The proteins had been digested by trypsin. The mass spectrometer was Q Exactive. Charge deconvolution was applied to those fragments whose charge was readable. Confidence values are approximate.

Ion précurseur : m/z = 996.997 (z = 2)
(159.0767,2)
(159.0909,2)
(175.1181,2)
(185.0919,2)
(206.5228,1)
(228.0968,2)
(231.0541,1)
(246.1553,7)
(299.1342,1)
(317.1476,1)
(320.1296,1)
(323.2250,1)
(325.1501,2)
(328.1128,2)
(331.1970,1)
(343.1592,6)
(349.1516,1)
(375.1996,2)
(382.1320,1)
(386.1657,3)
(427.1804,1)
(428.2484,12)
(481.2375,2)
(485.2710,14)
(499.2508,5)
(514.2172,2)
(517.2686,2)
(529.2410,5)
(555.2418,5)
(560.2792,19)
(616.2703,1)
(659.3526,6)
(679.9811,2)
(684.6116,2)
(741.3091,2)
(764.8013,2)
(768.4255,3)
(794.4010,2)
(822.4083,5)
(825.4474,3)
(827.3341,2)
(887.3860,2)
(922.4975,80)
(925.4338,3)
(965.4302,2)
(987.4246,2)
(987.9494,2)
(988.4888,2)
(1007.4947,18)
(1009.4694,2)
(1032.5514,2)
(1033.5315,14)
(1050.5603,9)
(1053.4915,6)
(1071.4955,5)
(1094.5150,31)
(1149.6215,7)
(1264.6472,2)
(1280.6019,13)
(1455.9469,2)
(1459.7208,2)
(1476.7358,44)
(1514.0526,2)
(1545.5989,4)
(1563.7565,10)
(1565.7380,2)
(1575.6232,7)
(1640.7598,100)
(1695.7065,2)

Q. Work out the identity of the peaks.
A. 159.0767 is internal GT | 185.0919 is internal SP | 328.1128 is internal PDD | 331.1970 is y3 | 343.1592 is internal DVQ | 427.1804 is internal PDDV | 428.2484 is y4 | 485.2710 is y5 | 499.2508 is b6-H2O | 517.2686 is b6 | 555.2418 is internal PDDVQ | 768.4255 is y8 | 825.4474 is y9 | 922.4975 is y10 | 925.4338 is b10-H2O | 988.4888 is precursor-NH3++ | 1032.5514 is y11-H2O | 1033.5315 is y11-NH3 | 1050.5603 is y11 | 1053.4915 is b11-H2O | 1071.4955 is b11 | 1149.6215 is y12 | 1264.6472 is y13 | 1459.7208 is y15-NH3 | 1476.7358 is y15 | 1563.7565 is y16 | 1565.7380 is b17

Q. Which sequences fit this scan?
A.
- ALSGTSPDDVQPGPSVGPPSK (prob. 99%)